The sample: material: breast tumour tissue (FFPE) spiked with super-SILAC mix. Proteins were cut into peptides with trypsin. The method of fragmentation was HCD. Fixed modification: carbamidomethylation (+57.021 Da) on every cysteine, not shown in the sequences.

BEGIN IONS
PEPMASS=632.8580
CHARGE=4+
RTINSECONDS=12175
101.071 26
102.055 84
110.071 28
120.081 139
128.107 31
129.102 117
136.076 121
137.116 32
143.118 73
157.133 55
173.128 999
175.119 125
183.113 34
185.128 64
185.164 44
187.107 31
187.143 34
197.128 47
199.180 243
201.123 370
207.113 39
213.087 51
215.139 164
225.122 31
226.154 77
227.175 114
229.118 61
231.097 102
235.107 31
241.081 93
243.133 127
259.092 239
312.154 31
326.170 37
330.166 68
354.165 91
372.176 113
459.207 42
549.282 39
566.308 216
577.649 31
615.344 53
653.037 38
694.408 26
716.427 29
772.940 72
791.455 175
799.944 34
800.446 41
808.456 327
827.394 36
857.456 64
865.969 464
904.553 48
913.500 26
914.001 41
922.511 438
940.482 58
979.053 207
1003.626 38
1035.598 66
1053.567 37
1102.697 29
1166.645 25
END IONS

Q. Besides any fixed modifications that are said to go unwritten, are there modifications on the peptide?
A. No reportable modification.

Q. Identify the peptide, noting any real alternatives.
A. SLEELLLDANQLRELPKPFFR (secure, 99%)

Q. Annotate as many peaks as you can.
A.
Q immonium	101.071
E immonium	102.055
F immonium	120.081
a2	173.128
y1	175.119
b2-H2O	183.113
int. LL-CO	199.180
b2	201.123
int. LE-CO	215.139
int. LE-H2O	225.122
int. PK	226.154
int. LL	227.175
int. LD	229.118
int. EE-CO	231.097
int. EE-H2O	241.081
int. LE	243.133
int. EE	259.092
b3-H2O	312.154
b3	330.166
int. LEE-H2O	354.165
int. LEE	372.176
b4	459.207
y4-NH3	549.282
y4	566.308
y14+++	577.649
y15+++	615.344
y16+++	653.037
y5	694.408
y12++	772.940
y6	791.455
y13-NH3++	799.944
y13-NH3++ isotope	800.446
y13++	808.456
y14-NH3++	857.456
y14++	865.969
y15-NH3++	914.001
y15++	922.511
y16++	979.053
y17++	1035.598

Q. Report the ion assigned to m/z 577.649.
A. At m/z 577.649: y14+++, corresponding to the last 14 residues (DANQLRELPKPFFR), charge 3+.

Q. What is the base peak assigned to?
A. m/z 173.128 = a2; the first 2 residues (SL), charge 1+, minus CO.